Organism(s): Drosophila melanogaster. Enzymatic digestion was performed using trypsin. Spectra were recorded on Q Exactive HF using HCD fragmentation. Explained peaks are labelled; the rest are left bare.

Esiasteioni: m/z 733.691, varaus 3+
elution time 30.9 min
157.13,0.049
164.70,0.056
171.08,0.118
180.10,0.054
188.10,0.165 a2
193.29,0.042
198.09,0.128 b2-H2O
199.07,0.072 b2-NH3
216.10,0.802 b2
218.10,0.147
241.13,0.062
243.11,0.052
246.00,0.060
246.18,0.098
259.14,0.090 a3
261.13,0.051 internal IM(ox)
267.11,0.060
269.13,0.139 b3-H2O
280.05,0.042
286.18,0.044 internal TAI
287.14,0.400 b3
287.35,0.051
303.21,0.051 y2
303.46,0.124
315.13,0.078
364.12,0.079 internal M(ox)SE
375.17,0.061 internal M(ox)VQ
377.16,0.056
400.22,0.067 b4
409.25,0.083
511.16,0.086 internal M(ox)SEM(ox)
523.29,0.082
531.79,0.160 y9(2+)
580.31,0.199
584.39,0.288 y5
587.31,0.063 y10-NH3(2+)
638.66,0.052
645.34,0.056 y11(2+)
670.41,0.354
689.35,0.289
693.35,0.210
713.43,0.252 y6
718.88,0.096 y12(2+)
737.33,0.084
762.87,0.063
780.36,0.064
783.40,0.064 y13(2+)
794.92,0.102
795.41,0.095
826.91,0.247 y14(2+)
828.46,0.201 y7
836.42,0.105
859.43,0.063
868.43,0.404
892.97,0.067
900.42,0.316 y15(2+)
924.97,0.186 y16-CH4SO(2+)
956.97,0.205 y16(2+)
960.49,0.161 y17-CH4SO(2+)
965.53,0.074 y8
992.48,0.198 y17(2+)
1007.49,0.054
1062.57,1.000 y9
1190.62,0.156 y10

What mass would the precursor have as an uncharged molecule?
The value is 2198.051 Da, the product of (m/z − 1.00728) and 3.

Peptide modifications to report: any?
Yes, the following: oxidation on M5 and oxidation on M8.

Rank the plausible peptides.
  NTAIM(ox)SEM(ox)VQPHDEPAIRK (0.99)

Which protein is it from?
Nucleosome assembly protein NAP-1 (Nap1, Q24150), residues 156 to 174.

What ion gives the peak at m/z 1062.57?
Peak m/z 1062.57 -> y9: the last 9 residues (PHDEPAIRK), charge 1+.